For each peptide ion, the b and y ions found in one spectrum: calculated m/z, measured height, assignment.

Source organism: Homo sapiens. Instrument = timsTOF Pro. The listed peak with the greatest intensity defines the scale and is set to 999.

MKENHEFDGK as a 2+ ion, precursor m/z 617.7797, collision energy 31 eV
595.272,677 y5;
640.287,387 b5;
732.331,333 y6;
846.374,913 y7;
975.417,999 y8;
1031.425,806 b8

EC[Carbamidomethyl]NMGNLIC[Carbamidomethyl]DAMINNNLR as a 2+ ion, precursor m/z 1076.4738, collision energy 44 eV
288.203,63 y2;
630.332,559 y5;
743.416,377 y6;
819.312,514 b7;
874.456,417 y7;
932.396,462 b8;
945.493,251 y8;
1060.520,497 y9;
1220.551,588 y10;
1333.635,999 y11;
1617.784,382 y14

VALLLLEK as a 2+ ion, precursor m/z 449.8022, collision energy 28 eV
276.155,372 y2;
389.239,188 y3;
502.324,492 y4;
615.408,533 y5;
623.449,113 b6;
728.492,886 y6;
799.529,999 y7